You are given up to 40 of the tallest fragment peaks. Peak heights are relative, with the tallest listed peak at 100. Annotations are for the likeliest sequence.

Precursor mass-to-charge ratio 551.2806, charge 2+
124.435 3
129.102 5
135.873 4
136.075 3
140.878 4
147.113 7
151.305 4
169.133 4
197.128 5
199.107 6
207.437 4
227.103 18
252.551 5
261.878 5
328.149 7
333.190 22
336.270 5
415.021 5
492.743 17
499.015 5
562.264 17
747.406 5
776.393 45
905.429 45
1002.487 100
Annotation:
- y9, 1002.487
- y7, 776.393
- y8, 905.429
- y3, 333.190
- internal-PE, 227.103
- y5, 562.264
- y9-H2O²⁺, 492.743
- internal-PET, 328.149
- internal-PE-CO, 199.107
- b2, 197.128
- a2, 169.133
Peptide call: VPETINDARS
Posterior probability: 0.99
Modifications: none; Formula: C45H76N14O18; Precursor error: +0.4 ppm; Matched intensity: 82%; Bonds covered: 5 of 9; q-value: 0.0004

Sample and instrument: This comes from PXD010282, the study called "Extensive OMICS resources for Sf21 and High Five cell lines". The study covers Spodoptera frugiperda and Trichoplusia ni. Recorded for this sample: strain: High Five; material: cells; extract: tryptic peptides, high pH reversed-phase prefractionated; method: MaxQuant Andromeda peak list, HCD FTMS. The proteins underwent trypsin digestion. Peaks come from MaxQuant's processed lists, in which most multiply charged fragments are given as 1+.